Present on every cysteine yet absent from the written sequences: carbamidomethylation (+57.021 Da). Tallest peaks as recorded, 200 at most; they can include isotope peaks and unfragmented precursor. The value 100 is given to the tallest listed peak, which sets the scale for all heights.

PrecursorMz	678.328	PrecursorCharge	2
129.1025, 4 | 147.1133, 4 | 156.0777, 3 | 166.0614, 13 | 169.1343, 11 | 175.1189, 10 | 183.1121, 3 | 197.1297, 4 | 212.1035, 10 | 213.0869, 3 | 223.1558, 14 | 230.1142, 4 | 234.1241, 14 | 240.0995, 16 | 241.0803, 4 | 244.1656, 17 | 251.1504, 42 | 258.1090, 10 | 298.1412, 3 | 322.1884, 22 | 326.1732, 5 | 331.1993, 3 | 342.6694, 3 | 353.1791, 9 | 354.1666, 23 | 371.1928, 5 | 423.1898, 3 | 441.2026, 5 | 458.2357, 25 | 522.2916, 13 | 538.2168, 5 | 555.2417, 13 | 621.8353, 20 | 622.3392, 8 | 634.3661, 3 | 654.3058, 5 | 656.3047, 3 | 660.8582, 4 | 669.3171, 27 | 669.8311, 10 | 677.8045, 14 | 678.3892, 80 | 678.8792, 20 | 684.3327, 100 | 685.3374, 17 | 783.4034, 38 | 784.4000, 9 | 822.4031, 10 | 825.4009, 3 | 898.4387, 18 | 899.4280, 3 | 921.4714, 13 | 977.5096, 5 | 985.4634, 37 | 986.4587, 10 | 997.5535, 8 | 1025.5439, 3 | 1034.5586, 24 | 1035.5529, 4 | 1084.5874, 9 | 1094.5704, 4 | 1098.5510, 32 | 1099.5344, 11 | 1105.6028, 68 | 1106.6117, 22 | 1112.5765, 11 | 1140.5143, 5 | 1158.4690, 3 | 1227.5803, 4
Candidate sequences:
  QELSDVPEGPER - 0.99
Chemical formula: C56H90N16O23 | Backbone bonds with an ion: 8 of 11 | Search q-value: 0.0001 | Observed mass: 1354.641 Da
Annotation: [(684.3327, "y6"), (783.4034, "y7"), (985.4634, "y9"), (1098.5510, "y10"), (669.3171, "parent-H2O^2"), (458.2357, "y4"), (354.1666, "b3-NH3"), (898.4387, "y8"), (685.3374, "y6 isotope"), (240.0995, "b2-H2O"), (555.2417, "b5-H2O"), (169.1343, "int. VP-CO"), (175.1189, "y1"), (986.4587, "y9 isotope"), (258.1090, "b2"), (784.4000, "y7 isotope"), (353.1791, "b3-H2O"), (654.3058, "b6-H2O"), (371.1928, "b3"), (326.1732, "int. VPE"), (441.2026, "b4-NH3"), (197.1297, "int. VP"), (230.1142, "a2"), (1227.5803, "y11"), (241.0803, "b2-NH3"), (342.6694, "y6^2")]

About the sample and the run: Organism: Brucella abortus. Sample details: strain: 104-M; material: cells. For digestion, trypsin was used. Data were collected on Q Exactive.